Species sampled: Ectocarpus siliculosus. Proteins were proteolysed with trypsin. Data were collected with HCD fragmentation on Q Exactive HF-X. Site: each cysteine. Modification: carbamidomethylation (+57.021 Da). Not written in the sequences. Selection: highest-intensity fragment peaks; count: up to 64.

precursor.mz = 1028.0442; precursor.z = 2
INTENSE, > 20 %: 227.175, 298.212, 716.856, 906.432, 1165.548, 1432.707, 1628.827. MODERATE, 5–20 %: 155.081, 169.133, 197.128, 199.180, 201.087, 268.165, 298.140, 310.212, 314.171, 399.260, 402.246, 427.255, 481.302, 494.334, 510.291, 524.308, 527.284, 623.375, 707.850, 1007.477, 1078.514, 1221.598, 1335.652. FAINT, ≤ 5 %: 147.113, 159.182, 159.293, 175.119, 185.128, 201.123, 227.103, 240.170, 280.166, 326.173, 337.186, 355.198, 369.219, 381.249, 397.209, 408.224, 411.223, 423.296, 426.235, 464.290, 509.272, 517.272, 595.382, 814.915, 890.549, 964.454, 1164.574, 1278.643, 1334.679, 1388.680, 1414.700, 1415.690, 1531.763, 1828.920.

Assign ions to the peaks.
175.119 → y1 +R
402.246 → y3 +NL
517.272 → y4 +D
906.432 → y7 +PYE
1007.477 → y8 +T
1078.514 → y9 +A
1165.548 → y10 +S
1278.643 → y11 +I
1335.652 → y12 +G
1432.707 → y13 +P
716.856 → y13++
1531.763 → y14 +V
1628.827 → y15 +P
814.915 → y15++
1828.920 → y17 +AE
227.175 → b2 +LL
298.212 → b3 +A
427.255 → b4 +E
524.308 → b5 +P
623.375 → b6 +V
1414.700 → y13-H2O
1415.690 → y13-NH3
707.850 → y13-H2O++
199.180 → a2
399.260 → a4
595.382 → a6
155.081 → internal PG
169.133 → internal PV-CO
185.128 → internal LA
197.128 → internal PV
201.087 → internal AE
201.123 → internal IS
227.103 → internal EP
268.165 → internal PGI
298.140 → internal AEP
314.171 → internal LAE
326.173 → internal EPV
355.198 → internal PGIS
397.209 → internal AEPV
411.223 → internal LAEP
426.235 → internal PGISA
464.290 → internal PVPGI
527.284 → internal PGISAT

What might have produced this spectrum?
  LLAEPVPGISATPYEDNLR, probability 99%

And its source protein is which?
E2 ubiquitin-conjugating enzyme (Esi_0007_0052, D8LS01), residues 17 to 35.

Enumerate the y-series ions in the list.
y1, y3, y4, y7, y8, y9, y10, y11, y12, y13, y14, y15 and y17.

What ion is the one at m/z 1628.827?
m/z 1628.827 is assigned as y15, that is, the last 15 residues (PVPGISATPYEDNLR), charge 1+.